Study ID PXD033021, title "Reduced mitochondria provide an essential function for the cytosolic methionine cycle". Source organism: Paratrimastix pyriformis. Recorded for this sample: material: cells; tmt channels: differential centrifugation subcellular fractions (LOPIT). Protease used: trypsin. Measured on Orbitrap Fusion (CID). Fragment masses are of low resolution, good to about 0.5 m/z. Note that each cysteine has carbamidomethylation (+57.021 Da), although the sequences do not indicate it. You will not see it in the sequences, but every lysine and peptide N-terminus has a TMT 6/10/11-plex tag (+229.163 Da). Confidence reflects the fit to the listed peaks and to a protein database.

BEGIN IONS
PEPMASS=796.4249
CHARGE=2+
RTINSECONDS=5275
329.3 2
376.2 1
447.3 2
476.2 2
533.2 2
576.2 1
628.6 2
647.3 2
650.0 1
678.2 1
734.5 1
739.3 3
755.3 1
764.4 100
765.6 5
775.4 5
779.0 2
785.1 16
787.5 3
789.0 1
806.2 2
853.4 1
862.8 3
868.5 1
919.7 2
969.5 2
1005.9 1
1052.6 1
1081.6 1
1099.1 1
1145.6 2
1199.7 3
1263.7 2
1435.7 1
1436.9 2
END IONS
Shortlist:
1. VFM[Oxidation]TEYEAK, probable, 90%
Chemical formula: C67[13C]8H116N12[15N]2O21S
Matched intensity: 11%
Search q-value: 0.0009
From protein: Acetyl-CoA synthetase (PAPYR_1269, A0ABQ8UX06)
Position in protein: 624-632
Organism: Paratrimastix pyriformis
Order not shown by the fragments: T4-E5, Y6-E7, A8-K9
Fragment assignments: {"447.3": "y2", "739.3": "y4", "969.5": "y6", "1263.7": "y8", "329.3": "b1", "476.2": "b2", "853.4": "b5", "1145.6": "b7", "787.5": "precursor-H2O(2+)"}